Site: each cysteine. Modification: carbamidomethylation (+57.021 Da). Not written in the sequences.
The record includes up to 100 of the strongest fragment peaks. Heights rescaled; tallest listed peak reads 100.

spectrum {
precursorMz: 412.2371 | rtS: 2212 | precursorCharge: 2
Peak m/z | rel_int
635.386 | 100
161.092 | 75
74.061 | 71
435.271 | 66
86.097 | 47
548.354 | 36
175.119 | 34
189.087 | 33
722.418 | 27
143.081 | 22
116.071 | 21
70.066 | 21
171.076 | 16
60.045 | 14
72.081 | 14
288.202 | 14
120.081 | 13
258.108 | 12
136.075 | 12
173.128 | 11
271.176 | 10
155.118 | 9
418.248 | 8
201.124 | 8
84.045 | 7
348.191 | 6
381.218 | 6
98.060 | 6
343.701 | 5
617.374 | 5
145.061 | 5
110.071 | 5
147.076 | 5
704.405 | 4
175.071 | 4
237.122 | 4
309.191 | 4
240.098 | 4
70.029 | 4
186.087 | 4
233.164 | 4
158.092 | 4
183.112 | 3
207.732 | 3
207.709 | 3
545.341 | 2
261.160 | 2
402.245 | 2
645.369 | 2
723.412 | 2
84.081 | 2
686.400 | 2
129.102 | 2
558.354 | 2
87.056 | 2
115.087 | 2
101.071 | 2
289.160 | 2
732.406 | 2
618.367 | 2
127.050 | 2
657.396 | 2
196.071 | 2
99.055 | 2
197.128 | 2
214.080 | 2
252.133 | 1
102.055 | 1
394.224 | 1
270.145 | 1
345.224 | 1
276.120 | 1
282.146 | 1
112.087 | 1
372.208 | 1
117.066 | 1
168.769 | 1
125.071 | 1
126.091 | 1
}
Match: TSSLFLR
Probability correct: 99%
Modifications: none
Formula: C37H62N10O11
Theoretical neutral mass: 822.4600 Da
Mass error: -0.4 ppm
Share of listed intensity explained: 76%
Bond coverage: 6 of 6
Protein: Proline--tRNA ligase (proS, A0A9R0U7E2)
Protein positions: 5-11
Observed mass: 822.460 Da
Order not fixed by the main ion series: none
Explained peaks:
60.05: immonium S
74.06: a1
86.10: immonium L/I
112.09: immonium R-NH3
120.08: immonium F
147.08: int(SS-CO)
158.09: y1-NH3
161.09: a2
171.08: b2-H2O
173.13: int(SL-CO)
175.07: int(SS)
175.12: y1
183.11: int(SL-H2O)
189.09: b2
201.12: int(SL)
233.16: int(LF-CO)
258.11: b3-H2O
261.16: int(LF)
271.18: y2-NH3
276.12: b3
288.20: y2
309.19: y5-H2O++
348.19: int(SLF)
418.25: y3-NH3
435.27: y3
548.35: y4
617.37: y5-H2O
635.39: y5
704.41: y6-H2O
722.42: y6

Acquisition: Organism of origin: Amycolatopsis mediterranei S699. Experimental condition: material: cells. Proteins were digested with trypsin. Spectra from Q Exactive.